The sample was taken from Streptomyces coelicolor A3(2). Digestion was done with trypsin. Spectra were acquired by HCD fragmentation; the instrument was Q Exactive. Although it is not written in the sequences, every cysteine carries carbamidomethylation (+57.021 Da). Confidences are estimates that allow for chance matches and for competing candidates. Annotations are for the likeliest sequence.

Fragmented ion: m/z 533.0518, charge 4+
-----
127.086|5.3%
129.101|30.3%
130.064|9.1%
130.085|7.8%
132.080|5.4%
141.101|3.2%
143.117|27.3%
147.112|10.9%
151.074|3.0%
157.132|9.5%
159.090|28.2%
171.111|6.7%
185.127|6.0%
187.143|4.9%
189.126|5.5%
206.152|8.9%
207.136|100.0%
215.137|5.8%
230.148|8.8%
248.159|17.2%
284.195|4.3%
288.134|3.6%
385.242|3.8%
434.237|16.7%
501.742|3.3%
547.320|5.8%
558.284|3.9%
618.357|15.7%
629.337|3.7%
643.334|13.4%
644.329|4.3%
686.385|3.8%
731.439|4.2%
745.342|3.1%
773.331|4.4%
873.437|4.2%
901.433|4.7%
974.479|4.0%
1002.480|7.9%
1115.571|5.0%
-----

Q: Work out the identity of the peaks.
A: y1-H2O 129.101 | y1-NH3 130.085 | a2 143.117 | y1 147.112 | internal IA-CO 157.132 | immonium W 159.090 | b2 171.111 | internal IA 185.127 | internal IT-CO 187.143 | internal IT 215.137 | y2-H2O 230.148 | y2 248.159 | b3 284.195 | internal WT 288.134 | b4 385.242 | y3 434.237 | y4 547.320 | y5 618.357 | b11 2+ 643.334 | y6 731.439

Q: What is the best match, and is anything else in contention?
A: GLITKEERTQELIAIWTK
P(correct): 0.99